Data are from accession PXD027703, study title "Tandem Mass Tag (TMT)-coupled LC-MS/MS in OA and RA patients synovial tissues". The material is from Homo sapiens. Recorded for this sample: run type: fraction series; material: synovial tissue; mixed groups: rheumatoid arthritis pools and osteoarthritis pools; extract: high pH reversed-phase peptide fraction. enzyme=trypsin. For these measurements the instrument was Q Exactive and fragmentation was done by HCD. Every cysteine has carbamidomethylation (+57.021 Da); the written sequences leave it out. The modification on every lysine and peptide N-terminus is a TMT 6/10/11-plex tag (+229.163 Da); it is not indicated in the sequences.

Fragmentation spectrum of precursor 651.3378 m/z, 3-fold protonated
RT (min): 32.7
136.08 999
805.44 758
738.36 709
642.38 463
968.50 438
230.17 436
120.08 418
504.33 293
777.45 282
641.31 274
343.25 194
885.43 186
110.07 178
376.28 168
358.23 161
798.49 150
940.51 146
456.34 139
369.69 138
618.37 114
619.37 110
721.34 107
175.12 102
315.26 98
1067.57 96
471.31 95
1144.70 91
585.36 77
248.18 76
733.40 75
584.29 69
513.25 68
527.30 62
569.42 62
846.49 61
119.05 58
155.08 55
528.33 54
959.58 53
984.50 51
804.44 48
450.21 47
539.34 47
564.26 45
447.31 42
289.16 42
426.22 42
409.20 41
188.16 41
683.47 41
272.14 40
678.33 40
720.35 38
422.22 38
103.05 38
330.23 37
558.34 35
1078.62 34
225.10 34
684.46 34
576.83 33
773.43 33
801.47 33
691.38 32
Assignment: QLGGGYYVFPGASHNR
ID confidence: very strong, 99%
Next best: n/a
Theoretical neutral mass: 1950.9903 Da; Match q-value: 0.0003; Source protein: Deoxynucleoside triphosphate triphosphohydrolase SAMHD1 (SAMHD1, Q9Y3Z3); Species: Homo sapiens; Observed mass: 1950.992 Da; Stretches of unproven order: none
Explained peaks:
* 110.07 = imm. H
* 120.08 = imm. F
* 136.08 = imm. Y
* 155.08 = int PG
* 175.12 = y1
* 225.10 = int SH
* 230.17 = whole tag
* 272.14 = y2-NH3
* 289.16 = y2
* 330.23 = a1
* 358.23 = b1
* 369.69 = y7^2
* 409.20 = y3-NH3
* 426.22 = y3
* 450.21 = int PGASH
* 471.31 = b2
* 513.25 = y4
* 528.33 = b3
* 564.26 = int PGASHN
* 584.29 = y5
* 585.36 = b4
* 641.31 = y6
* 642.38 = b5
* 720.35 = y7-H2O
* 721.34 = y7-NH3
* 738.36 = y7
* 777.45 = a6
* 805.44 = b6
* 885.43 = y8
* 940.51 = a7
* 968.50 = b7
* 984.50 = y9
* 1067.57 = b8